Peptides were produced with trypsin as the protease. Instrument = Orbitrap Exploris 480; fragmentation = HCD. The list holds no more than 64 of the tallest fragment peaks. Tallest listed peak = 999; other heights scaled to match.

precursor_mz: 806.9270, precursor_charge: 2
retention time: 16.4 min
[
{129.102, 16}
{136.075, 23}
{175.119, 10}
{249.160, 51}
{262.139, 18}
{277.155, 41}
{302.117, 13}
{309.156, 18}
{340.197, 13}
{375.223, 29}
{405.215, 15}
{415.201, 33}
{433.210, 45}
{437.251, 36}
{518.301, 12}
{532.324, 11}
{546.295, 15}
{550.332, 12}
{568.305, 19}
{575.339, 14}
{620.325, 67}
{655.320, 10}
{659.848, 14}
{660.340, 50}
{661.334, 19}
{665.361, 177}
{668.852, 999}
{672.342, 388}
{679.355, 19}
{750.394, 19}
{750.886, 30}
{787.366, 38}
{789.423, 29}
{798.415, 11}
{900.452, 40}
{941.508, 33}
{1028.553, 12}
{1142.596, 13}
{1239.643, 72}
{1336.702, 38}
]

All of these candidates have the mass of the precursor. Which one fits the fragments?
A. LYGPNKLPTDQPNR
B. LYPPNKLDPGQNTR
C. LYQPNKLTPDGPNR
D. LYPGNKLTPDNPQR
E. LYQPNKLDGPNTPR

B

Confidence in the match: 0.99
Annotation:
- immonium Y, 136.075
- y1, 175.119
- a2, 249.160
- b2, 277.155
- internal-PPN, 309.156
- internal-PNK, 340.197
- internal-PPNK, 437.251
- internal-PPNKL, 550.332
- internal-PNKLD, 568.305
- y11 2+, 620.325
- y6-NH3, 655.320
- y12-H2O 2+, 659.848
- b12-H2O 2+, 660.340
- internal-PPNKLD, 665.361
- y12 2+, 668.852
- y6, 672.342
- y7, 787.366
- parent-NH3 2+, 798.415
- y8, 900.452
- b8, 941.508
- y9, 1028.553
- y10, 1142.596
- y11, 1239.643
- y12, 1336.702